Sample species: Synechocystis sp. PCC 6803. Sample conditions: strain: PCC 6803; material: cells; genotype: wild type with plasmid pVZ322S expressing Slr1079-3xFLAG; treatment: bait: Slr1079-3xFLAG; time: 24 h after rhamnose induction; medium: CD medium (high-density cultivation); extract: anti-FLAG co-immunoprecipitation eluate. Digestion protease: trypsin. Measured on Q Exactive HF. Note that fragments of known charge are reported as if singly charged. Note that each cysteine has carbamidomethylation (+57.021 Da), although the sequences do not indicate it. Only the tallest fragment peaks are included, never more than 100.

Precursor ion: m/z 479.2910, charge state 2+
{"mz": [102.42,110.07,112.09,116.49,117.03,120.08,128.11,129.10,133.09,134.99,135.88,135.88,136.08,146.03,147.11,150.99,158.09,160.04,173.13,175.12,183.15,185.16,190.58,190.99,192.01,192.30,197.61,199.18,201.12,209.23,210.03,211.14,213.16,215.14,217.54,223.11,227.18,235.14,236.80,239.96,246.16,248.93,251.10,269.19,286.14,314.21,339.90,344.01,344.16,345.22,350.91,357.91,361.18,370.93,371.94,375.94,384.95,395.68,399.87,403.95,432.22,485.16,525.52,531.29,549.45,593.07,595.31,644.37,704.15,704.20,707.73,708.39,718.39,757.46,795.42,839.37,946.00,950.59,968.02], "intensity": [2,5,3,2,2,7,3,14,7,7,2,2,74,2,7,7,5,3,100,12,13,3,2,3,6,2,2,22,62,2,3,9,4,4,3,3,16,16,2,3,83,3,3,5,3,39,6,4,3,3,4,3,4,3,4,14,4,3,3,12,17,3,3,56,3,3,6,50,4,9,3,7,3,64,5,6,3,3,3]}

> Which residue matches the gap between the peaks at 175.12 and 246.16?
The gap is 71.04, which matches alanine (A), residue mass 71.04.

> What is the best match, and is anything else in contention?
1. SILLVADAR [99%]

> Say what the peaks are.
R-NH3 immonium 112.09 | y1-NH3 158.09 | a2 173.13 | y1 175.12 | internal LV-CO 185.16 | internal IL-CO 199.18 | b2 201.12 | internal LV 213.16 | internal IL 227.18 | y2 246.16 | internal VAD 286.14 | b3 314.21 | y3-NH3 344.16 | y3 361.18 | y4 432.22 | y5 531.29 | y6 644.37 | y7 757.46

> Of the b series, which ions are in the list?
b2 and b3.

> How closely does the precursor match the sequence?
The calculated m/z equals 479.2900; accordingly, the error equals +2.1 ppm.